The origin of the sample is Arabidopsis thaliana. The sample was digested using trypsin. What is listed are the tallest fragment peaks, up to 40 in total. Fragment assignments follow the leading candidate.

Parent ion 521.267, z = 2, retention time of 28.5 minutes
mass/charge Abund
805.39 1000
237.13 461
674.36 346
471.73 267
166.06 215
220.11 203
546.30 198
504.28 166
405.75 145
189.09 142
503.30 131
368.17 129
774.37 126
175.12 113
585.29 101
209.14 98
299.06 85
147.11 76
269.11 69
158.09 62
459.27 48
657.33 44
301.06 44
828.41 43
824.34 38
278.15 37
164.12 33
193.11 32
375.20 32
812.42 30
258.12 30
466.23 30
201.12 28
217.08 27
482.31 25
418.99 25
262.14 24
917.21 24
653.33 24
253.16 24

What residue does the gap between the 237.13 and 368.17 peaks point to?
Gap 131.04: methionine (M), residue mass 131.04.

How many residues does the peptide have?
10 amino acid residues.

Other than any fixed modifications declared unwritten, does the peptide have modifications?
The answer is no.

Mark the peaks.
ion	m/z
y(1) +R	175.12
y(6)	546.30
y(7) +Q	674.36
y(8) +M	805.39
y(9)²⁺ +H	471.73
b(2) +VH	237.13
b(3) +M	368.17
y(1)-NH3	158.09
y(7)-NH3	657.33
a(2)	209.14
HM internal	269.11

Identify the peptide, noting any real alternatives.
VHMQGSAVGR
Est. probability: 99%

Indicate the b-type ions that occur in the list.
b2 and b3.

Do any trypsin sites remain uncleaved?
The peptide contains none.

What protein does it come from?
Auxin response factor 1 (ARF1, Q8L7G0), residues 547 to 556; the same sequence is also encoded elsewhere (other genes: 2).